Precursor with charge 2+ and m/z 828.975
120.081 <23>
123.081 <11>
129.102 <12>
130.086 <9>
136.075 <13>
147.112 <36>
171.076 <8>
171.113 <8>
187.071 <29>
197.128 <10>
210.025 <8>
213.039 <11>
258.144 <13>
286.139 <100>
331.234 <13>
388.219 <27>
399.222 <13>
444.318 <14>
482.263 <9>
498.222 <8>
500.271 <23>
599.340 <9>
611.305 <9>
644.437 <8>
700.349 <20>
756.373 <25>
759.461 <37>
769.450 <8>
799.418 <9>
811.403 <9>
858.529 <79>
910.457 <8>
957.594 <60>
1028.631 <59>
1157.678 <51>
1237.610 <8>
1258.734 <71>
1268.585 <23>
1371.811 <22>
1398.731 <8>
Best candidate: ADVLTEAVVDSILAIK, 0.99
PTMs: none
Molecular formula: C74H129N17O25
Explained intensity: 76%
Backbone bonds with an ion: 12 of 15
From protein: T-complex protein 1 subunit zeta (CCT6A, P40227)
What each peak is: 286.139 (b3), 858.529 (y8), 1258.734 (y12), 957.594 (y9), 1028.631 (y10), 1157.678 (y11), 759.461 (y7), 147.112 (y1), 187.071 (b2), 500.271 (b5), 1371.811 (y13), 700.349 (b7), 444.318 (y4), 258.144 (a3), 331.234 (y3), 399.222 (b4), 129.102 (y1-H2O), 799.418 (b8), 130.086 (y1-NH3), 611.305 (b6-H2O), 482.263 (b5-H2O), 644.437 (y6), 171.113 (internal-AV)

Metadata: The specimen is from Homo sapiens. Experimental condition: material: lung tissue; clinical group: lung adenocarcinoma tumor; method: nanoLC-MS/MS, Q Exactive Plus, data-dependent, label-free. These are HCD spectra.